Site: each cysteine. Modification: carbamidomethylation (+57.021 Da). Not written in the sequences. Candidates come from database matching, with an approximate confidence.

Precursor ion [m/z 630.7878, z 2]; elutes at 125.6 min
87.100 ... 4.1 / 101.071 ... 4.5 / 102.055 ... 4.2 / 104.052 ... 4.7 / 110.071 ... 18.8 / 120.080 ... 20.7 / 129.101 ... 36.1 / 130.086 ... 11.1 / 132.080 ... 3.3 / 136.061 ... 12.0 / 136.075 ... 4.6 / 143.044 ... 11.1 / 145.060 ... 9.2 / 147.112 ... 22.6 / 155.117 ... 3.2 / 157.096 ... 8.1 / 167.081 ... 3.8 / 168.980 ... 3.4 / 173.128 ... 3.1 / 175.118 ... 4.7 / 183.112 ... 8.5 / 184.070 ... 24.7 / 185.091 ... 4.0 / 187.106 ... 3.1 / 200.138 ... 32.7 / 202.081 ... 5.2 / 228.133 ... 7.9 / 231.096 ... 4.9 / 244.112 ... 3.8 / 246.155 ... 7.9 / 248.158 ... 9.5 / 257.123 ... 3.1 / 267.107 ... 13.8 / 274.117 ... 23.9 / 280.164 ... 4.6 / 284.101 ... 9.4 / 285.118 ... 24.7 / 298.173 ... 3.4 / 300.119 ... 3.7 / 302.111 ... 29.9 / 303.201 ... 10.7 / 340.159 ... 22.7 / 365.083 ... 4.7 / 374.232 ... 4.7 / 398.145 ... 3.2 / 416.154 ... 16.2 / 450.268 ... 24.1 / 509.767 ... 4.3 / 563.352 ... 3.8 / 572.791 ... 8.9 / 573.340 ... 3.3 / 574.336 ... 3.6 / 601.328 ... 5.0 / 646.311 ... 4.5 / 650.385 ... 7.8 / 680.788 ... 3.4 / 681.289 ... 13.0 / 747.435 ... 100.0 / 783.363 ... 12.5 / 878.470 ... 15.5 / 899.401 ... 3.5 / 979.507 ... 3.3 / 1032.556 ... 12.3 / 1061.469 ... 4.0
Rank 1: SGGT[Phospho]MPSIFGVK 0.80; or S[Phospho]GGTMPSIFGVK 0.15
These differ only in where the modification sits.
Observed mass: 1259.561 Da
Assignments, taking the likeliest candidate: 747.44 y7; 129.10 y1-H2O; 285.12 b4-H3PO4; 184.07 b3-H2O; 450.27 y4; 147.11 y1; 120.08 immonium F; 416.15 b5-H3PO4; 878.47 y8; 130.09 y1-NH3; 303.20 y3; 145.06 b2; 157.10 int(GV); 650.39 y6; 202.08 b3; 601.33 int(PSIFGV); 365.08 b4-H2O; 104.05 immonium M; 280.16 int(PSI-H2O); 509.77 y10-H3PO4++; 185.09 int(PS); 563.35 y5; 167.08 int(PS-H2O); 298.17 int(PSI)

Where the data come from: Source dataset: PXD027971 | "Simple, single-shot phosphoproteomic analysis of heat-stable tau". The study covers Macaca mulatta and Rattus norvegicus. Experimental condition: material: dorsolateral prefrontal cortex; time: 28.6 years of age; age group: aged; extract: heat-stable fraction, TiO2 phosphopeptide enrichment. Proteins were cut into peptides with trypsin. Instrument | Q Exactive.